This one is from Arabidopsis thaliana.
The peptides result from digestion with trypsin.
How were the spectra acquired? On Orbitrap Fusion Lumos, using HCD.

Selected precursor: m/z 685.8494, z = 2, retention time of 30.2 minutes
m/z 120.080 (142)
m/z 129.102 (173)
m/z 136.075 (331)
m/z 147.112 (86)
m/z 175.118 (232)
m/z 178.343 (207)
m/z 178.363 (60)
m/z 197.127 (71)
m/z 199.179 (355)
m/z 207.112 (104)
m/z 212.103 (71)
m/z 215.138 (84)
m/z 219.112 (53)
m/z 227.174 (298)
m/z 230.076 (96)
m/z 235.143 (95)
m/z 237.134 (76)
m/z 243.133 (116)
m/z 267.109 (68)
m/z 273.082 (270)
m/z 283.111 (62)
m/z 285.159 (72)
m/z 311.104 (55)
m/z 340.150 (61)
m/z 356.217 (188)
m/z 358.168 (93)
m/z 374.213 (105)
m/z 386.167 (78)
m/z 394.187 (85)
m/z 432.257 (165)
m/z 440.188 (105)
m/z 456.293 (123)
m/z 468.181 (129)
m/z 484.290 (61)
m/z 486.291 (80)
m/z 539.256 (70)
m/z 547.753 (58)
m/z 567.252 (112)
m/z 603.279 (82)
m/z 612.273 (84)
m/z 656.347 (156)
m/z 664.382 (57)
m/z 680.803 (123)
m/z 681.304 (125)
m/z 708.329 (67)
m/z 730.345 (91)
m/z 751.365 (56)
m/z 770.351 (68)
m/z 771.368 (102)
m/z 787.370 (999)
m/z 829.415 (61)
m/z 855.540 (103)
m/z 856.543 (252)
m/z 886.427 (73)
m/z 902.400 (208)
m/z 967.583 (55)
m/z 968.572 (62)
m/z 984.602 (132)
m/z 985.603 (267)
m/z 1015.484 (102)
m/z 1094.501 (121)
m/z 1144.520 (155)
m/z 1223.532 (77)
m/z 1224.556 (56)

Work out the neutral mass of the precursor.
(m/z − 1.00728) × 2 = 1369.684 Da.

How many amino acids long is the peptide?
12 residues long.

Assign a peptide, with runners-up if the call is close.
ILELDPSNDQAR, probability 0.99

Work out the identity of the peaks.
175.118 y1; 374.213 y3; 603.279 y5; 787.370 y7; 394.187 y7^2+; 902.400 y8; 1015.484 y9; 1144.520 y10; 227.174 b2; 356.217 b3; 199.179 a2
Probable co-eluting peptide: SENHVFADAIGHHIQNVVVHEGEHDSHGSIR/5 at m/z 686.33, with 432.257 y4; 468.181 b4; 567.252 b5; 656.347 y6; 771.368 y7; 1094.501 y10; 1223.532 y11